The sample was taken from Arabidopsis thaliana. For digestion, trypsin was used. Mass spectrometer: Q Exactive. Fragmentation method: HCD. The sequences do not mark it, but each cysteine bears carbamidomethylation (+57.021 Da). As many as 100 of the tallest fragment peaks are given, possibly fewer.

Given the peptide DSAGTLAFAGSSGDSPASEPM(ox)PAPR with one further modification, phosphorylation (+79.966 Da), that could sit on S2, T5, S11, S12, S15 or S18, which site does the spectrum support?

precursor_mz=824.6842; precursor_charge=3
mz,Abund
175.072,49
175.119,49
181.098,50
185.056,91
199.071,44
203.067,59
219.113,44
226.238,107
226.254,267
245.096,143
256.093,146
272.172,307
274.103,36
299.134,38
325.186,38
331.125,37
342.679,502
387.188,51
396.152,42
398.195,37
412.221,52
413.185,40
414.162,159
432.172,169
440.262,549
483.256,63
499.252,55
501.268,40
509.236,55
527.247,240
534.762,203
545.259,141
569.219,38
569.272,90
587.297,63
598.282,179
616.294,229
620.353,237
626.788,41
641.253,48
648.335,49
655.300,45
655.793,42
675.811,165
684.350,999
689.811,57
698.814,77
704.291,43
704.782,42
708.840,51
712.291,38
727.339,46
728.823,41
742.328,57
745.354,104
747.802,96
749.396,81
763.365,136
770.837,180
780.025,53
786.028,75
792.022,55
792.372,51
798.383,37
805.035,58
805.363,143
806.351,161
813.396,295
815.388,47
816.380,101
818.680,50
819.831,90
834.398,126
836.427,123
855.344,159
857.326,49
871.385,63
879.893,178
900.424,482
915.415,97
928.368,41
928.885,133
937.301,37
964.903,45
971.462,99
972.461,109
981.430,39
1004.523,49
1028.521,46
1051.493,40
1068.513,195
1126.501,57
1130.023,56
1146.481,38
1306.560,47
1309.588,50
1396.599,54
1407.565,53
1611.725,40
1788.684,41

S15, not S12, is consistent with y13 2+ at 704.291 and y13 at 1407.565. When tested against y10 2+ at 534.762, y8 at 900.424 and y10 at 1068.513, the placement at S15 holds and the placement at S18 does not. Looking at y13 2+ at 704.291, y14 2+ at 747.802 and y13 at 1407.565, the match is with S15, not with S11. site: S15 | peptide: DSAGTLAFAGSSGDS(ph)PASEPM(ox)PAPR.

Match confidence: firm, 99%
Labelled peaks:
mz,ion
175.119,y1
272.172,y2
440.262,y4
587.297,y5
684.350,y6
342.679,y6 2+
813.396,y7
900.424,y8
971.462,y9
1068.513,y10
534.762,y10 2+
1407.565,y13
704.291,y13 2+
747.802,y14 2+
819.831,y16 2+
855.344,y17 2+
928.885,y18 2+
203.067,b2
274.103,b3
331.125,b4
432.172,b5
545.259,b6
616.294,b7
763.365,b8
834.398,b9
1788.684,b19
620.353,y6-CH4SO
749.396,y7-CH4SO
398.195,y7-H2O 2+
836.427,y8-CH4SO
1004.523,y10-CH4SO
1051.493,y10-NH3
569.272,y11-H3PO4 2+
626.788,y12-H3PO4 2+
1309.588,y13-H3PO4
655.300,y13-H3PO4 2+
698.814,y14-H3PO4 2+
742.328,y15-H3PO4 2+
770.837,y16-H3PO4 2+
806.351,y17-H3PO4 2+
879.893,y18-H3PO4 2+
915.415,y19-H3PO4 2+
1126.501,y23-H2O 2+
1130.023,y24-H3PO4 2+
185.056,b2-H2O
256.093,b3-H2O
414.162,b5-H2O
527.247,b6-H2O
598.282,b7-H2O
745.354,b8-H2O
1306.560,b15-H3PO4
175.072,a2
792.022,parent-H3PO4 3+
818.680,parent-H2O 3+
219.113,internal AF
245.096,internal PM(ox)
413.185,internal PM(ox)PA
972.461,y9 M+1